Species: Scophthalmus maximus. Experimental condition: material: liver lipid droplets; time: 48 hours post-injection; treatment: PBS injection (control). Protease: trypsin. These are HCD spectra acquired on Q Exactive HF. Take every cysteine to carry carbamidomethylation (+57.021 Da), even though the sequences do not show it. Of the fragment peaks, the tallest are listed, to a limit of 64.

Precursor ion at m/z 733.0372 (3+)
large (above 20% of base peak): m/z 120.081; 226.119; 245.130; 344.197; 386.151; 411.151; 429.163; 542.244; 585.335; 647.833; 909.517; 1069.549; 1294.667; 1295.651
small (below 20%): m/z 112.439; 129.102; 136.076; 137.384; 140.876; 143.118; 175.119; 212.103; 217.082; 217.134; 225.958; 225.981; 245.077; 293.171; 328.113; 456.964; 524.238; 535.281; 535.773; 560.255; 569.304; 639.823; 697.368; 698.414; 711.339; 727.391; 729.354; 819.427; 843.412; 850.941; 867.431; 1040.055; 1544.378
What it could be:
#1 DETTLPFVPQCPNIPLAER: near certain, 99%
Elemental formula: C97H153N25O31S
Calculated mass: 2196.0885 Da
Explained intensity: 71%
Bond coverage: 9 of 18
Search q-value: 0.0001
Assigned peaks: imm. F = 120.081 | y1 = 175.119 | PN internal = 212.103 | a2 = 217.082 | PF-28 internal = 217.134 | PQ internal = 226.119 | b2 = 245.077 | PF internal = 245.130 | y5^2 = 293.171 | b3-18 = 328.113 | PFV internal = 344.197 | PQC internal = 386.151 | b4-18 = 429.163 | y9^2 = 535.281 | b5-18 = 542.244 | b5 = 560.255 | y5 = 585.335 | y11^2 = 647.833 | y12^2 = 697.368 | y6 = 698.414 | y14^2 = 819.427 | y8 = 909.517 | y9 = 1069.549 | y11 = 1294.667